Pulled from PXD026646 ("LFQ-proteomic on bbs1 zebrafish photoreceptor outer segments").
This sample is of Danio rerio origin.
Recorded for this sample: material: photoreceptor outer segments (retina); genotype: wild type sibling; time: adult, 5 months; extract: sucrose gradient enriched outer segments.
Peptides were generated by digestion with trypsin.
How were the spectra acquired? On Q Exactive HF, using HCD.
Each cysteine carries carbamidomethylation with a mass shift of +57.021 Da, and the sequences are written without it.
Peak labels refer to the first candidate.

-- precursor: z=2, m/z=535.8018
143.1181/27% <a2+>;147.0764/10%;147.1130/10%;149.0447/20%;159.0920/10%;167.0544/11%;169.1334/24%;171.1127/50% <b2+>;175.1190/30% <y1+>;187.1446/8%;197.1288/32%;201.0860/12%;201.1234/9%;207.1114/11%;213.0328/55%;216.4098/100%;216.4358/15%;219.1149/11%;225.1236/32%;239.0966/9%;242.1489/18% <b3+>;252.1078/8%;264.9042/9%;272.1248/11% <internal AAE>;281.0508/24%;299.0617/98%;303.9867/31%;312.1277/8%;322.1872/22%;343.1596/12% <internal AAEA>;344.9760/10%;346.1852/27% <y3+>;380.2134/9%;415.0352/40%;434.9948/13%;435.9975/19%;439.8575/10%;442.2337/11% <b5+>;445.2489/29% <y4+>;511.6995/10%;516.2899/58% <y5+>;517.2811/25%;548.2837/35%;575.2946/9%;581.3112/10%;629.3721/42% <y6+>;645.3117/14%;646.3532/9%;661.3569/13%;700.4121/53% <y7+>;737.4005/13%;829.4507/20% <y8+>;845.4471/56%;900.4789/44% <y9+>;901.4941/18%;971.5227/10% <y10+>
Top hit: VAAEAIAVGNR [0.99]
Calculated monoisotopic mass: 1069.5880 Da | Error: +1.0 ppm | Intensity explained: 33% | Neutral mass: 1069.589 Da